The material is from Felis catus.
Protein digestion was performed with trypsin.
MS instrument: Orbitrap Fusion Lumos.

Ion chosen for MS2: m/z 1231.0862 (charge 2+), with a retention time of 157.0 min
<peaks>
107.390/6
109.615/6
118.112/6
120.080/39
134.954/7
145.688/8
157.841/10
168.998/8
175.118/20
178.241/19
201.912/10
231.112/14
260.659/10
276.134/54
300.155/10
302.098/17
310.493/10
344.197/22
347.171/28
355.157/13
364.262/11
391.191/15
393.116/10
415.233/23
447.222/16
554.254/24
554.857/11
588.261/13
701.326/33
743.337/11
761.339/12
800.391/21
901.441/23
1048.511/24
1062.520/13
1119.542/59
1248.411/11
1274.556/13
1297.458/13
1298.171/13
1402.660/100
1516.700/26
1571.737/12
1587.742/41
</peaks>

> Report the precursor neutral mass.
2460.158 Da [(m/z − 1.00728) × 2].

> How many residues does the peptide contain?
Residues: 23.

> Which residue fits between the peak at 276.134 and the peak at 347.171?
They sit 71.037 apart, and that matches alanine (A) (residue mass 71.037).

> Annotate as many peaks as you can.
175.118: y1 +R; 391.191: y3 +SE; 554.254: y4 +Y; 701.326: y5 +F; 800.391: y6 +V; 901.441: y7 +T; 1048.511: y8 +F; 1119.542: y9 +A; 1402.660: y12 +PAD; 1516.700: y13 +N; 1587.742: y14 +A; 276.134: b3 +AGF; 347.171: b4 +A; 761.339: b8; 743.337: b8-H2O; 300.155: int ALD; 302.098: int DEG; 355.157: int PADA; 447.222: int FALD; 120.080: immonium F

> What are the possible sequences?
AGFALDEGLANPADAFTVFYSER
Chance of being right: 99%
Alternative assignments: none found

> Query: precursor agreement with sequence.
Referenced to the computed m/z of 1231.0872, the error is -0.8 ppm.

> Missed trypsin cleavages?
No, none.

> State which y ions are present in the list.
y1, y3, y4, y5, y6, y7, y8, y9, y12, y13 and y14.